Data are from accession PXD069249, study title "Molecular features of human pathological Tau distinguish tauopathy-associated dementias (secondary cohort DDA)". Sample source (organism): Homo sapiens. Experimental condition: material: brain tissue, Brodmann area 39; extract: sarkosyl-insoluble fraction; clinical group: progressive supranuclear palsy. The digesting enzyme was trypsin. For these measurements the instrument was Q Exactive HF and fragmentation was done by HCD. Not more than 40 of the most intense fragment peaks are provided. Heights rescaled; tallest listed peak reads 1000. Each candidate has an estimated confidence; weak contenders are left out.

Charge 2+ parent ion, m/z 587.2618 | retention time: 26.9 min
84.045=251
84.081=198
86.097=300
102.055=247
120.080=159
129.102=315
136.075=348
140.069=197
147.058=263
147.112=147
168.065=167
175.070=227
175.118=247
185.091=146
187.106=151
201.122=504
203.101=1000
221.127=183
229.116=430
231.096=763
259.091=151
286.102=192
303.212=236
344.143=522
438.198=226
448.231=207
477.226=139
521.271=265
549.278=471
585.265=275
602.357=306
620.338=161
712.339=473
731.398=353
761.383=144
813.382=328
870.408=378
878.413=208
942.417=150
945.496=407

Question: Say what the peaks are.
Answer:
  712.339 y6
  549.278 y5
  870.408 y8
  136.075 imm(Y)
  813.382 y7
  175.118 y1
  175.070 a2
  448.231 y4
  286.102 b3-18
  477.226 y9-18(2+)

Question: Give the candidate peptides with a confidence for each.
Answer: DSTGTYTCVAR (confidence 0.99)
Probable second peptide in the scan: VEDVEALDRK/2 at m/z 587.31, with y1 147.112, b2 229.116, y2 303.212, b3 344.143, y5 602.357, y6 731.398, y8 945.496